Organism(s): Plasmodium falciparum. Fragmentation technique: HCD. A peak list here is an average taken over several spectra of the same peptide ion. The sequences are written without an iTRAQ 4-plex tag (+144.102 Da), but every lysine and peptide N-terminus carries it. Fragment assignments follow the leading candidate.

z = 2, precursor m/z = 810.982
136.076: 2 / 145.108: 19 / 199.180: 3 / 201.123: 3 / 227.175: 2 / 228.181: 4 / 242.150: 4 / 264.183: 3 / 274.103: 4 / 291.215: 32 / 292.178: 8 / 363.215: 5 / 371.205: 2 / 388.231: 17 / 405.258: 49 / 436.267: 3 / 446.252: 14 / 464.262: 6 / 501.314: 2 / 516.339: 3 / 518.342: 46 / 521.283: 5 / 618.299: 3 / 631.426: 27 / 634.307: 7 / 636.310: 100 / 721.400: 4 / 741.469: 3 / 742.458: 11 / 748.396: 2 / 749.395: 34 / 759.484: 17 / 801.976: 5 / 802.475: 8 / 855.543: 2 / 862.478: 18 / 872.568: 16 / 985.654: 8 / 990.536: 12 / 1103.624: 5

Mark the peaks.
291.22 y1 +K, 405.26 y2 +N, 518.34 y3 +I, 631.43 y4 +I, 759.48 y5 +Q, 872.57 y6 +I, 985.65 y7 +I, 292.18 b1 +F, 363.22 b2 +A, 464.26 b3 +T, 521.28 b4 +G, 636.31 b5 +D, 749.40 b6 +I, 862.48 b7 +I, 990.54 b8 +Q, 1103.62 b9 +I, 388.23 y2-NH3, 501.31 y3-NH3, 742.46 y5-NH3, 855.54 y6-NH3, 446.25 b3-H2O, 618.30 b5-H2O, 264.18 a1, 436.27 a3, 721.40 a6, 801.98 prec-H2O^2, 802.48 prec-NH3^2, 199.18 II-CO internal, 227.18 II internal, 242.15 IQ internal, 274.10 TGD internal, 145.11 cleaved tag

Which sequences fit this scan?
1. FATGDIIQIINK 0.99